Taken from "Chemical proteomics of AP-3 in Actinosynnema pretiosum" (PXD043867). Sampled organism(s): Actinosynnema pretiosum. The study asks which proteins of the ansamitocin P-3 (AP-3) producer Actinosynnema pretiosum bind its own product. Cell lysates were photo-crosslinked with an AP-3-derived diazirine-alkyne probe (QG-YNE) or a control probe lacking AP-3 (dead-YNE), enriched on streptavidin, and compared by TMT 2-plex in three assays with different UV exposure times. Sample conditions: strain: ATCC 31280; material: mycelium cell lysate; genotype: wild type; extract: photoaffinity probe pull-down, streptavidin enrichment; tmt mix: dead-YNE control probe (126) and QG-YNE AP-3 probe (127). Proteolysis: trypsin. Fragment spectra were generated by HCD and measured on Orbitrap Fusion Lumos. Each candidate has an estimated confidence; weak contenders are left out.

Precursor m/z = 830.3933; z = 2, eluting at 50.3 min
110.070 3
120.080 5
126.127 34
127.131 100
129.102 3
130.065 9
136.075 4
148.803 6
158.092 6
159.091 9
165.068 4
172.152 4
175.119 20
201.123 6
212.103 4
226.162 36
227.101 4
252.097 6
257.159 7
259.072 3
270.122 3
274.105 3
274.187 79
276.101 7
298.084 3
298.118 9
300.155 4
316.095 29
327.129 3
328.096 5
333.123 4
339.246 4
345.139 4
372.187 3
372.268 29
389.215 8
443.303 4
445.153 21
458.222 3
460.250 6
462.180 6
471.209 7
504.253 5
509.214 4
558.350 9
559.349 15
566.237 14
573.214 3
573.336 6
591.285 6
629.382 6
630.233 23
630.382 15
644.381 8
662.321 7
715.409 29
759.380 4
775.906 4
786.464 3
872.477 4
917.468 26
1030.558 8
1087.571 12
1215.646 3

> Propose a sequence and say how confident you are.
{"[Gln->pyro-Glu]-QWM[Oxidation]QGLSDAALADVR": "almost certain"}

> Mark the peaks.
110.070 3 unassigned
120.080 5 unassigned
126.127 34 unassigned
127.131 100 unassigned
129.102 3 unassigned
130.065 9 unassigned
136.075 4 unassigned
148.803 6 unassigned
158.092 6 y1-NH3
159.091 9 imm(W)
165.068 4 unassigned
172.152 4 unassigned
175.119 20 y1
201.123 6 unassigned
212.103 4 unassigned
226.162 36 unassigned
227.101 4 unassigned
252.097 6 unassigned
257.159 7 y2-NH3
259.072 3 unassigned
270.122 3 a2
274.105 3 internal SDA
274.187 79 y2
276.101 7 unassigned
298.084 3 unassigned
298.118 9 b2
300.155 4 internal LAD
316.095 29 unassigned
327.129 3 unassigned
328.096 5 unassigned
333.123 4 internal M[Oxidation]QG
339.246 4 unassigned
345.139 4 internal SDAA
372.187 3 y3-NH3
372.268 29 unassigned
389.215 8 y3
443.303 4 unassigned
445.153 21 b3
458.222 3 unassigned
460.250 6 y4
462.180 6 internal WM[Oxidation]Q
471.209 7 unassigned
504.253 5 unassigned
509.214 4 b4-CH4SO
558.350 9 unassigned
559.349 15 unassigned
566.237 14 b5-CH4SO
573.214 3 b4
573.336 6 y5
591.285 6 unassigned
629.382 6 unassigned
630.233 23 b5
630.382 15 unassigned
644.381 8 unassigned
662.321 7 unassigned
715.409 29 y7
759.380 4 unassigned
775.906 4 unassigned
786.464 3 unassigned
872.477 4 unassigned
917.468 26 y9
1030.558 8 y10
1087.571 12 y11
1215.646 3 unassigned

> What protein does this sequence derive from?
DUF885 domain-containing protein (KCV87_13425, A0AA45LBG7), residues 301 to 315.